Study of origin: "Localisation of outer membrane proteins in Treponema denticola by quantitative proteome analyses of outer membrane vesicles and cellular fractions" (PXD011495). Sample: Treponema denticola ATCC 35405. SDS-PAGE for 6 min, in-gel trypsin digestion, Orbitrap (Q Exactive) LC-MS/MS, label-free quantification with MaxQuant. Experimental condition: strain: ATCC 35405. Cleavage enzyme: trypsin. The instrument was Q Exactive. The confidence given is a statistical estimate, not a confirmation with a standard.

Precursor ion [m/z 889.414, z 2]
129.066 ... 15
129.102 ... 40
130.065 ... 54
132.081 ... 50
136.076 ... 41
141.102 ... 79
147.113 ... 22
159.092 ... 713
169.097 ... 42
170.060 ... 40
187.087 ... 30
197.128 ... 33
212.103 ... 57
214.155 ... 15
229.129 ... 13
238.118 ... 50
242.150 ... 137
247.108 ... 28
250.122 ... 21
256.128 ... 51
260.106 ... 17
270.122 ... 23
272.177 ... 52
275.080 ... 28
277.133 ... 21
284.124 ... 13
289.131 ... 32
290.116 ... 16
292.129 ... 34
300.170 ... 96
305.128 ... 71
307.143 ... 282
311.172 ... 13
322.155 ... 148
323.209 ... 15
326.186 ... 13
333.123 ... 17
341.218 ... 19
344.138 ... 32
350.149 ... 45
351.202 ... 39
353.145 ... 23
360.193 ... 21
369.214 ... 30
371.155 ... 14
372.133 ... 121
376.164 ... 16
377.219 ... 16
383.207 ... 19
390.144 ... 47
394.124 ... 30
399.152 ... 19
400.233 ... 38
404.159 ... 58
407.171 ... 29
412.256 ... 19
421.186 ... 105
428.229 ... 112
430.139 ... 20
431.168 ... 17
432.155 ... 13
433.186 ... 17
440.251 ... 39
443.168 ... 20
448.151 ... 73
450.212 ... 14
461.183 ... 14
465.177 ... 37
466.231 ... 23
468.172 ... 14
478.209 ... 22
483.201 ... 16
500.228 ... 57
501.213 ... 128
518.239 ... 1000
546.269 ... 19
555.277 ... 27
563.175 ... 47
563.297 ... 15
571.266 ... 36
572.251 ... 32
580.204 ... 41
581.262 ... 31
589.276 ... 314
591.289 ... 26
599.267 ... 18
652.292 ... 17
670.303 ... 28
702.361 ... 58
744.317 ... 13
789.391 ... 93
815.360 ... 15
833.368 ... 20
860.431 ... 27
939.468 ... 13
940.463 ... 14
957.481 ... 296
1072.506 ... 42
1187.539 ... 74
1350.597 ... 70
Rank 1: GAIWYDDPASLAPNC[+57.0215]K
Chance of being right: 99%
PTMs: carbamidomethylation on C15; Formula: C79H116N20O25S; Backbone bonds with an ion: 14 of 15; Precursor neutral mass: 1776.813 Da
Ions assigned:
129.066  b2
129.102  y1-H2O
136.076  imm. Y
141.102  internal PA-CO
147.113  y1
159.092  imm. W
169.097  internal PA
212.103  internal PN
214.155  a3
238.118  internal PAS-H2O
242.150  b3
256.128  internal PAS
272.177  internal IW-CO
275.080  internal NC[+57.0215]
284.124  internal DPA
289.131  y2-H2O
290.116  y2-NH3
300.170  internal IW
307.143  y2
322.155  internal WY-CO
350.149  internal WY
369.214  internal PASL
371.155  internal DPAS
372.133  internal PNC[+57.0215]
394.124  internal YDD
399.152  internal DDPA
400.233  a4
404.159  y3-NH3
421.186  y3
428.229  b4
440.251  internal PASLA
443.168  internal APNC[+57.0215]
465.177  internal WYD
500.228  y4-H2O
501.213  y4-NH3
518.239  y4
563.297  a5
572.251  y5-NH3
580.204  internal WYDD
589.276  y5
591.289  b5
702.361  y6
789.391  y7
860.431  y8
939.468  y9-H2O
940.463  y9-NH3
957.481  y9
1072.506  y10
1187.539  y11
1350.597  y12